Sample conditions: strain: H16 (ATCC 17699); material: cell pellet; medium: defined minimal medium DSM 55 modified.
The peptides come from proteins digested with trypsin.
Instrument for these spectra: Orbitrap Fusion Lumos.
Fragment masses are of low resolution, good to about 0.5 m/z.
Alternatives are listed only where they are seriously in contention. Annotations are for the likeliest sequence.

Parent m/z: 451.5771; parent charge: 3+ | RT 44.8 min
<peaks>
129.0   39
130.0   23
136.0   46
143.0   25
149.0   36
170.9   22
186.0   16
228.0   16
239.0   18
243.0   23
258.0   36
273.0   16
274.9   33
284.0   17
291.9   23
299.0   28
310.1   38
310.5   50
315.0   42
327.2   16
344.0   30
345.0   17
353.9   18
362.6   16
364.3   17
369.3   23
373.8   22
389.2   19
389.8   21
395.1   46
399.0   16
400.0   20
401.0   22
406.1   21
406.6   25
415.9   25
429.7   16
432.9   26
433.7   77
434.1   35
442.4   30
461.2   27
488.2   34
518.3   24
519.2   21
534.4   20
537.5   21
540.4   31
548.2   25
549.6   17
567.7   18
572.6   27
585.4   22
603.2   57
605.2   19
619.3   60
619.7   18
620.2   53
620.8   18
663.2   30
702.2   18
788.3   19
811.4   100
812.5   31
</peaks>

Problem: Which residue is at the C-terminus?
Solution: Lysine, written K.

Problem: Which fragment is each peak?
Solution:
274.9,y(2) +KK
461.2,y(4) +SV
548.2,y(5) +S
619.3,y(6) +A
310.5,y(6)++
395.1,y(8)++ +GI
488.2,y(10)++ +GQ
129.0,y(1)-H2O
136.0,imm. Y

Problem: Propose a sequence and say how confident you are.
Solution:
- QSYGQGIASSVKK [99%]